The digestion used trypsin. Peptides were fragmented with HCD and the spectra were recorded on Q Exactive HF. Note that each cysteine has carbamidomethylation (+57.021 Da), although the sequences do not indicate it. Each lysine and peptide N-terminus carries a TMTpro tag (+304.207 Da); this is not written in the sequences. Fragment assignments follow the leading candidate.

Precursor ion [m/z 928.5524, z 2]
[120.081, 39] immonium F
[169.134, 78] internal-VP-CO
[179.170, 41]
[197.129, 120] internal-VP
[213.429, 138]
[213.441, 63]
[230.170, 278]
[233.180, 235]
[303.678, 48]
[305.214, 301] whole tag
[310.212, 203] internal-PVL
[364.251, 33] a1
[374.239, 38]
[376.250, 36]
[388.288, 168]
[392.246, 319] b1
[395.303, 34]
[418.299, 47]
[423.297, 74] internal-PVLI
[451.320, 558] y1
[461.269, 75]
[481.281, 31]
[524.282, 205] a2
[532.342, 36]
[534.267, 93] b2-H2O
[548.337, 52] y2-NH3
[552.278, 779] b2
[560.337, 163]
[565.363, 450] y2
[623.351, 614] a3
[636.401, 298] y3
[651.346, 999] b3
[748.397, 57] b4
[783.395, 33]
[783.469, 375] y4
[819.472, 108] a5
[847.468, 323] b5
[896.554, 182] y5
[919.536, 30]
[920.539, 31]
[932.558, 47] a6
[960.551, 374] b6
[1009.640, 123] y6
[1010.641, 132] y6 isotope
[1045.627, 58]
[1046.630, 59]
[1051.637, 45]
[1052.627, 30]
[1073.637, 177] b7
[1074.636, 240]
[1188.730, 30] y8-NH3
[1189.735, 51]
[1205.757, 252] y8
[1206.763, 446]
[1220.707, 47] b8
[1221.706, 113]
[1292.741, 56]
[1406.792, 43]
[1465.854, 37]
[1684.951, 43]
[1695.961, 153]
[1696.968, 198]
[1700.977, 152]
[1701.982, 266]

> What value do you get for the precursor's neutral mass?
Result 1855.090 Da; calc: (m/z − 1.00728) × 2.

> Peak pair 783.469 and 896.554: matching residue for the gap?
The distance between the peaks is 113.085, which fits the residue mass of leucine or isoleucine (L/I), 113.084.

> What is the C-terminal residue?
Lysine, written K.

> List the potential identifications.
SCVPVLIFANK (confidence 99%)

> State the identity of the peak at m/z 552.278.
At m/z 552.278: b2, corresponding to the first 2 residues (SC), charge 1+.

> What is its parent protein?
ADP-ribosylation factor-like protein 3 (ARL3, P36405), residues 117 to 127.

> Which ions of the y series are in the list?
y1, y2, y3, y4, y5, y6 and y8.